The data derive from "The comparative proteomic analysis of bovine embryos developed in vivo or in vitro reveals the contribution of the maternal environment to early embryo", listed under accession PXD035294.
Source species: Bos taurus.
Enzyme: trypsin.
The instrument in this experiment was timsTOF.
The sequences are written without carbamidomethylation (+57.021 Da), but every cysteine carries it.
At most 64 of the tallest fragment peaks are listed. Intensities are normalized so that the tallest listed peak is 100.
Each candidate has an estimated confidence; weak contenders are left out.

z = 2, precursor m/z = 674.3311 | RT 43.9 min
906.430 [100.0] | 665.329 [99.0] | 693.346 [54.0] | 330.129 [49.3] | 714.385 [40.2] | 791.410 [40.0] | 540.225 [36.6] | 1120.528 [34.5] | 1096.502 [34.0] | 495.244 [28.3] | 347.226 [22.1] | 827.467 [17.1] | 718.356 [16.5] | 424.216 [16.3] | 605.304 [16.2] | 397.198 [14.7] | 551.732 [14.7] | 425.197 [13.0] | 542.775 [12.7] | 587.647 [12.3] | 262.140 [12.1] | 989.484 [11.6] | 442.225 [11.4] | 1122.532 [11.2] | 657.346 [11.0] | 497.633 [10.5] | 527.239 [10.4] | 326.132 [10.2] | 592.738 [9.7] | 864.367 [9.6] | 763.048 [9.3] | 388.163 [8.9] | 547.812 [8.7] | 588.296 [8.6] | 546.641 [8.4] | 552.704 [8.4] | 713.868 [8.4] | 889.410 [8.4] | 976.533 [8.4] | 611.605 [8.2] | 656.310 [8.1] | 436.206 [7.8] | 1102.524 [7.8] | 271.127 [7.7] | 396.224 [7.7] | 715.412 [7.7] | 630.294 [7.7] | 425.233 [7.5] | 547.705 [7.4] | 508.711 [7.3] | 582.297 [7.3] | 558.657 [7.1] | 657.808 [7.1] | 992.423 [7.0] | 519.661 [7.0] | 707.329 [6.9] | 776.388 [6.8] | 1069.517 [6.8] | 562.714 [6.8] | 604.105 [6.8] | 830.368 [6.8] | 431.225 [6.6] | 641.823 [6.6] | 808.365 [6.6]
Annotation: y3 +LSK 347.226; y5 +EE 605.304; y7 +VS 791.410; y8 +D 906.430; y10 +DV 1120.528; b4 442.225; b6 +DV 656.310; y8-NH3 889.410; y10-H2O 1102.524; b3-NH3 326.132; b4-H2O 424.216; b4-NH3 425.197; b5-NH3 540.225; b10-H2O 1096.502; prec-H2O²⁺ 665.329; internal-DVD 330.129
Sequence: QVDVDVSEELSK
How sure: high, 90%
Lower-ranked matches: n/a
Mods: none | Formula: C56H94N14O24 | Calculated mass: 1346.6565 Da | Mass error: -6.6 ppm | Bonds covered: 6 of 11 | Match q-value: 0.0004 | From protein: A-kinase anchoring protein 12 (AKAP12, A0A3Q1MSB2) | Protein positions: 851-862 | Measured neutral mass: 1346.648 Da | Order taken from the database: Q1-V2, D3-V4, L10-K12